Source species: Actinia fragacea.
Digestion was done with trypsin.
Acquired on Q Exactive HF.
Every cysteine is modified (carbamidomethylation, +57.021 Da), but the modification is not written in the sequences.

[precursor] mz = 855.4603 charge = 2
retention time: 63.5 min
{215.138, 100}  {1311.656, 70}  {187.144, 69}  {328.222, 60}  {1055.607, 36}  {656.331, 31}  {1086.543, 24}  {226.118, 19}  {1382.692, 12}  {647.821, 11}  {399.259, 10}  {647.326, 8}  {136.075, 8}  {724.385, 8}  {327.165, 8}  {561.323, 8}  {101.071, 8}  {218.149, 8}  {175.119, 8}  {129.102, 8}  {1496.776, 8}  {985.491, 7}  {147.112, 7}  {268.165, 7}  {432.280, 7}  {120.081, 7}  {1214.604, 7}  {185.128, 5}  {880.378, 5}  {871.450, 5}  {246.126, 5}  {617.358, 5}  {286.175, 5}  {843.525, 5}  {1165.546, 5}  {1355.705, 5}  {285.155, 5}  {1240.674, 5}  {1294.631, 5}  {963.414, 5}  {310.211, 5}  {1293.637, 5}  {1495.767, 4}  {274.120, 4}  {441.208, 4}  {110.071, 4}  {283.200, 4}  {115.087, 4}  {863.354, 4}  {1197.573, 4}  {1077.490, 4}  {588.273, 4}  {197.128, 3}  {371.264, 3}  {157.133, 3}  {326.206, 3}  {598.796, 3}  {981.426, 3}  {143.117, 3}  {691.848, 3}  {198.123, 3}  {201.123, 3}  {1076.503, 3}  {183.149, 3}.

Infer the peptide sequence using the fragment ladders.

Neutral mass 1708.906 Da (precursor m/z 855.4603, 2+).

Beginning at water plus a proton (19.018), read the y ions from the C-terminus:
y1 147.112: +128.094 = K
y2 218.149: +71.037 = A
y4 432.280: +214.131 = a gap consistent with L/I + T
y5 561.323: +129.043 = E
y6 724.385: +163.062 = Y
y7 871.450: +147.065 = F
y8 985.491: +114.041 = N
y9 1086.543: +101.052 = T
y10 1214.604: +128.061 = Q
y11 1311.656: +97.052 = P
y12 1382.692: +71.036 = A
y13 1495.767: +113.075 = L/I
Remainder from the last y ion to MH+: 214.15 = a gap consistent with L/I + T

b series, read from the N-terminus, starting from a proton (1.007):
b2 215.138: +214.131 = a gap consistent with L/I + T
b3 328.222: +113.084 = L/I
b4 399.259: +71.037 = A

Sequence with mass gaps: {214.131}LAPQTNFYE{214.131}AK. L stands for leucine or isoleucine, which have the same mass.

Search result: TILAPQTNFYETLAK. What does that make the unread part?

TI accounts for the 214.131 gap (calc. 214.132).
TL accounts for the 214.131 gap (calc. 214.132).
The whole peptide comes to 1708.904 Da, against 1708.906 measured.

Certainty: confident
Explained peaks: 147.112 is y1, 218.149 is y2, 432.280 is y4, 561.323 is y5, 724.385 is y6, 871.450 is y7, 985.491 is y8, 1086.543 is y9, 1214.604 is y10, 1311.656 is y11, 656.331 is y11 2+, 1382.692 is y12, 691.848 is y12 2+, 1495.767 is y13, 215.138 is b2, 328.222 is b3, 399.259 is b4, 129.102 is y1-H2O, 201.123 is y2-NH3, 1197.573 is y10-NH3, 598.796 is y10-H2O 2+, 1293.637 is y11-H2O, 1294.631 is y11-NH3, 647.326 is y11-H2O 2+, 647.821 is y11-NH3 2+, 197.128 is b2-H2O, 310.211 is b3-H2O, 187.144 is a2, 371.264 is a4, 157.133 is internal LA-CO, 185.128 is internal LA, 198.123 is internal PQ-CO, 226.118 is internal PQ, 268.165 is internal TLA-H2O, 286.175 is internal TLA, 327.165 is internal PQT, 441.208 is internal PQTN, 588.273 is internal PQTNF, 101.071 is Q immonium, 120.081 is F immonium, 136.075 is Y immonium, 1496.776 is y13 isotope